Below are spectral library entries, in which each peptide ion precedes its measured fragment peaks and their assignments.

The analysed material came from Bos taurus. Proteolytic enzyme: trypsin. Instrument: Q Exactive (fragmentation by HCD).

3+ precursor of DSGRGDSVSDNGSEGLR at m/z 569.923
1016.498  92, 998.491  36, 988.434  63
976.394  127 b10, 948.344  55, 934.423  280 y9
930.323  41, 924.417  60, 917.394  189 y9-NH3
916.417  54 y9-H2O, 915.917  44, 898.400  68
897.413  145, 861.375  88 b9, 859.896  67
851.388  54, 850.891  45, 848.389  72
847.403  112, 843.350  43 b9-H2O, 830.370  103 y8-NH3
802.878  46, 802.387  45, 793.370  51
784.364  42, 774.338  387 b8, 773.871  61
765.360  46, 756.331  53 b8-H2O, 746.342  146 a8
733.364  104, 732.369  234 y7, 716.863  55
716.353  167, 715.340  107 y7-NH3, 694.245  56
689.169  43, 675.269  458 b7, 669.318  58
668.297  74, 665.833  224, 657.252  153 b7-H2O
643.390  58, 618.322  359 y6, 616.299  999
616.184  36, 607.294  154, 589.775  42
588.238  104 b6, 574.234  76 b12++, 572.786  65
564.268  94, 563.778  56, 561.735  69
561.306  177 y5, 560.777  128, 560.218  106
555.270  47, 552.247  65 y11-NH3++, 528.360  81
508.753  81, 500.162  51, 499.747  38
474.268  185 y4, 459.202  46 y9-NH3++, 456.257  48 y4-H2O
446.224  86, 444.232  37, 431.180  73
378.666  36 b8-H2O++, 373.676  228, 371.120  50
365.167  41, 364.671  172, 345.225  227 y3
338.183  141, 338.141  44 b7++, 322.199  44
303.999  114, 302.135  79, 288.084  67
259.093  40, 244.166  104, 241.083  51
230.077  40 int(DN), 229.118  93, 226.155  37
217.081  37 int(SE), 216.098  81, 214.155  87
203.066  228 b2, 201.123  98, 197.129  50
187.108  50 int(SV), 175.119  112 y1, 175.071  149 a2
173.129  57, 171.076  38, 157.061  125
147.113  69
Probability: 0.99

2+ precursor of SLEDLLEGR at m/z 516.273
831.421  695 y7, 813.406  106 y7-H2O, 798.454  71
743.418  41, 702.377  365 y6, 691.370  75
644.373  51, 587.351  249 y5, 569.339  62 y5-H2O
484.664  38, 474.267  268 y4, 468.293  135
445.191  51 b4, 361.182  170 y3, 341.216  48
330.165  40 b3, 303.992  162, 274.187  48
244.167  53, 243.134  45 int(LE), 242.149  57
238.932  41, 232.140  149 y2, 226.119  43
219.112  44, 215.138  88 int(LE-CO), 201.124  378 b2
199.182  48, 199.143  53, 191.118  47
189.450  38, 175.119  64 y1, 173.129  999 a2
163.940  34, 155.081  48, 147.113  98
Probability: 0.99